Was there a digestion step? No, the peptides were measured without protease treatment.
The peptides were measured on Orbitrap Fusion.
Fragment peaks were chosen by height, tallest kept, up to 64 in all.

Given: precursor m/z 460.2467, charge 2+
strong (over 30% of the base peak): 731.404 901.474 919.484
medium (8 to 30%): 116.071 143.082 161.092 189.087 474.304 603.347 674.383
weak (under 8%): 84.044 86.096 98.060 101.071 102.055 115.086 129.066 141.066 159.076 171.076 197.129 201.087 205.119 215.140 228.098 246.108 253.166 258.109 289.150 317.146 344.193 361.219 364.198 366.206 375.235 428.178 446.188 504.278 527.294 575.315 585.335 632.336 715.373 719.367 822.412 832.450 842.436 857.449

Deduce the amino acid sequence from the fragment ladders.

The 2+ precursor at m/z 460.2467 corresponds to a neutral mass of 918.479 Da.

The y series goes from the C-terminus, and its starting value is water plus a proton (19.018):
y2 205.119: +186.101 = perhaps S + V (order unknown)
y3 361.219: +156.100 = R
y4 474.304: +113.085 = L/I
y5 603.347: +129.043 = E
y6 674.383: +71.036 = A
y7 731.404: +57.021 = G
y8 832.450: +101.046 = T
Interval from the last y ion to the full peptide (MH+): 87.04 = S

With a proton (1.007) as the starting point, the b ladder from the N-terminus reads:
b2 189.087: +188.080 = perhaps G + M, or S + T (order unknown)
b3 246.108: +57.021 = G
b4 317.146: +71.038 = A
b5 446.188: +129.042 = E
b7 715.373: +269.185 = perhaps L/I + R (order unknown)
How far from the last b ion to MH+ minus water? 186.10 = perhaps S + V (order unknown)

Result: STGAELR(186.101 Da), incomplete where a mass is shown. Each L may be isoleucine.

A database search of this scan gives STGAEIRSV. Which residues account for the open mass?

186.101: SV, 186.100 by calculation
The whole peptide comes to 918.477 Da, against 918.479 measured.

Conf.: near certain
Annotation: 84.044 imm. E-H2O | 86.096 imm. L/I | 101.071 int GA-CO | 102.055 imm. E | 129.066 int GA | 141.066 int TG-H2O | 159.076 int TG | 161.092 a2 | 171.076 b2-H2O | 189.087 b2 | 201.087 int AE | 205.119 y2 | 228.098 b3-H2O | 246.108 b3 | 258.109 int GAE | 289.150 a4 | 317.146 b4 | 344.193 y3-NH3 | 361.219 y3 | 366.206 y7²⁺ | 428.178 b5-H2O | 446.188 b5 | 474.304 y4 | 585.335 y5-H2O | 603.347 y5 | 674.383 y6 | 715.373 b7 | 731.404 y7 | 832.450 y8 | 919.484 precursor